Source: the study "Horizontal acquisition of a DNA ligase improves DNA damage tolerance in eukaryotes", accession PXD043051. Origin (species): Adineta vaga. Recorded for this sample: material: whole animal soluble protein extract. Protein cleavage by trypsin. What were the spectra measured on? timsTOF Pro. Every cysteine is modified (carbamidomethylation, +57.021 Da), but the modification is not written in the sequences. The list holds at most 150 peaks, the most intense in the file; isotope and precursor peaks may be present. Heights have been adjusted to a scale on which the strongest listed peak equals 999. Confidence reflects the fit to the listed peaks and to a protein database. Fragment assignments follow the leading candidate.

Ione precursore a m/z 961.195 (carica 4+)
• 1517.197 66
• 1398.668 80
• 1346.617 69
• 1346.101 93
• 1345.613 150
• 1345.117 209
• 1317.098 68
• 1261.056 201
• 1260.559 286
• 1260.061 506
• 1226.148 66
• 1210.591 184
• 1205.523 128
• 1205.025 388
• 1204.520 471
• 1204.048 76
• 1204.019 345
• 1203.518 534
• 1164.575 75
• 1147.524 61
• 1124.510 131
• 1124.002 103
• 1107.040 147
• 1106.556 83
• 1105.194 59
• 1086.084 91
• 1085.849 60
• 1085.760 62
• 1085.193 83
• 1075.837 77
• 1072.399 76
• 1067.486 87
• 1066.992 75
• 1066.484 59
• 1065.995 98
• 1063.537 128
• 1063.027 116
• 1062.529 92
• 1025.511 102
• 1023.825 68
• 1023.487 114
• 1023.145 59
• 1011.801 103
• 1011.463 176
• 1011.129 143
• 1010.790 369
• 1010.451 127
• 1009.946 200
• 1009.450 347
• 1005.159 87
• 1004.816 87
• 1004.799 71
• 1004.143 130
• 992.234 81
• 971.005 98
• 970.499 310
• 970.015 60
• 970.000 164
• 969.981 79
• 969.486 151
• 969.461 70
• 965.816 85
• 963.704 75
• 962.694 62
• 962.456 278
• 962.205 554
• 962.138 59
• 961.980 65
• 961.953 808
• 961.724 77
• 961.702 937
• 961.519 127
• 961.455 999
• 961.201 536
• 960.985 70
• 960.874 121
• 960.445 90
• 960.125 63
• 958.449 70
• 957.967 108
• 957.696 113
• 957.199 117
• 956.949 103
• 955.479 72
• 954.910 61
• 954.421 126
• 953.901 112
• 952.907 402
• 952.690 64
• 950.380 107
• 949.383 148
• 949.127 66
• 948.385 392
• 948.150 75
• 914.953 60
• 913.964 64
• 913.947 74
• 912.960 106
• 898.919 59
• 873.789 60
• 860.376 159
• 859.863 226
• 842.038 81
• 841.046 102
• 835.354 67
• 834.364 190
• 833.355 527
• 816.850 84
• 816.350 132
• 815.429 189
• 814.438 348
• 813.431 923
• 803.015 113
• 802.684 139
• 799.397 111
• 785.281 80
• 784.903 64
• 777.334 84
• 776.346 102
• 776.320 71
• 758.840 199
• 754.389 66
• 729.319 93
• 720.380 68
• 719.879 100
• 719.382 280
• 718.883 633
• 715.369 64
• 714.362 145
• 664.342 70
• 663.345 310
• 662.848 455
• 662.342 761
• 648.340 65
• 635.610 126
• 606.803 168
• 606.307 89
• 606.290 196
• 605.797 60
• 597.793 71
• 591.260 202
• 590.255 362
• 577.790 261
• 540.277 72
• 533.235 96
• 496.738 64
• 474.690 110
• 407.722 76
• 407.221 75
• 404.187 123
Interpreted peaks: 404.187 [y3], 407.221 [b7^2], 407.722 [b7^2 M+1], 474.690 [y8^2], 533.235 [y4], 590.255 [y5], 591.260 [y5 M+1], 605.797 [b11^2], 635.610 [y16^3], 662.342 [b12^2], 662.848 [b12^2 M+1], 663.345 [b12^2 M+2], 714.362 [b6], 715.369 [b6 M+1], 718.883 [b13^2], 719.382 [b13^2 M+1], 719.879 [b13^2 M+2], 720.380 [b13^2 M+3], 758.840 [y13^2], 776.346 [y6], 802.684 [y20^3], 803.015 [y20^3 M+1], 813.431 [b7], 814.438 [b7 M+1], 816.350 [y14^2], 816.850 [y14^2 M+1], 833.355 [y7], 834.364 [y7 M+1], 859.863 [y15^2], 912.960 [b16^2], 948.385 [y8], 949.383 [y8 M+1], 950.380 [y8 M+2], 952.907 [y16^2], 956.949 [precursor-NH3^4], 957.199 [precursor-NH3^4 M+1], 961.201 [precursor^4], 961.455 [precursor^4 M+1], 961.702 [precursor^4 M+2], 961.953 [precursor^4 M+3], 969.486 [b17^2], 969.981 [b17^2 M+1], 1009.450 [y17^2], 1009.946 [y17^2 M+1], 1010.451 [y17^2 M+2], 1025.511 [b9], 1062.529 [b18^2], 1063.027 [b18^2 M+1], 1063.537 [b18^2 M+2], 1065.995 [y18^2], 1203.518 [y20^2], 1204.019 [y20^2 M+1], 1204.520 [y20^2 M+2], 1205.025 [y20^2 M+3], 1210.591 [b11], 1260.061 [y21^2], 1260.559 [y21^2 M+1], 1261.056 [y21^2 M+2], 1345.117 [y23^2], 1345.613 [y23^2 M+1]
Likeliest peptide: IMRPTDVPDQGLLCDLLWSDPDKEVN[Deamidated]GWGENDR
How sure: 99%
Mods: deamidation on N26 | Formula: C165H253N45O57S2 | Bonds covered: 19 of 32 | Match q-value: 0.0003 | Neutral mass: 3840.751 Da | Order not shown by the fragments: I1-D6, P8-D9, C14-D15, P21-V25, N31-R33